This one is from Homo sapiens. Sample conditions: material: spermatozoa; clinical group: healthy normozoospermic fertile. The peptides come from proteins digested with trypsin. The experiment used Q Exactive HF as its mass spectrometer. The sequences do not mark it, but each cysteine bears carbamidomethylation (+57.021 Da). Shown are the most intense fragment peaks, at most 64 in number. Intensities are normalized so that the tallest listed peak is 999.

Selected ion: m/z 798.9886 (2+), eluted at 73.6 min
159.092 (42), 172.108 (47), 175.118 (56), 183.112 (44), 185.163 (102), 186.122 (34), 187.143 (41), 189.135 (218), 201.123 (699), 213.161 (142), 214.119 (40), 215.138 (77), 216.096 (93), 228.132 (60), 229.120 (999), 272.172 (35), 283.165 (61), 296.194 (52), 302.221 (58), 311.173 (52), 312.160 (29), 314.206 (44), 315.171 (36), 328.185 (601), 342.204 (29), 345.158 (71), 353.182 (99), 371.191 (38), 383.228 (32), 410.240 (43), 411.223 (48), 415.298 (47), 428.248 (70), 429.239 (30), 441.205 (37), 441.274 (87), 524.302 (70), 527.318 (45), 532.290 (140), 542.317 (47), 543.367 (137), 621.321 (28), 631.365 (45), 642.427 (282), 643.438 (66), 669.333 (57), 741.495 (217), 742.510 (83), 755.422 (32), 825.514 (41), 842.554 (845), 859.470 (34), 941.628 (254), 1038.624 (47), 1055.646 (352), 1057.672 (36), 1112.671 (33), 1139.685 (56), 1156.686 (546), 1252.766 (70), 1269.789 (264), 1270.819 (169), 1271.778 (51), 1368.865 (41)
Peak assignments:
189.135 → y1 +R[Methyl]
302.221 → y2 +L
415.298 → y3 +L
543.367 → y4 +Q
642.427 → y5 +V
741.495 → y6 +V
842.554 → y7 +T
941.628 → y8 +V
1055.646 → y9 +N
1156.686 → y10 +T
1269.789 → y11 +L
1368.865 → y12 +V
229.120 → b2 +DI
328.185 → b3 +V
441.274 → b4 +L
542.317 → b5 +T
755.422 → b7 +NV
172.108 → y1-NH3
825.514 → y7-NH3
1038.624 → y9-NH3
1139.685 → y10-NH3
1252.766 → y11-NH3
524.302 → b5-H2O
201.123 → a2
185.163 → internal IV-CO
186.122 → internal NV-CO
187.143 → internal LT-CO
213.161 → internal IV
214.119 → internal NV
215.138 → internal LT
216.096 → internal TN
228.132 → internal VQ
296.194 → internal VLT-H2O
314.206 → internal VLT
428.248 → internal VLTN
Peptide: DIVLTNVTVVQLLR[Methyl] (90%)
PTMs: methylation on R14 | Chemical formula: C72H129N19O21 | Calculated monoisotopic mass: 1595.9610 Da | Cleavages seen: 12 of 13 | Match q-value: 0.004 | From protein: Glyceraldehyde-3-phosphate dehydrogenase, testis-specific (GAPDHS, O14556) | Protein positions: 5-18 | Neutral mass: 1595.963 Da | Order not fixed by the main ion series: D1-I2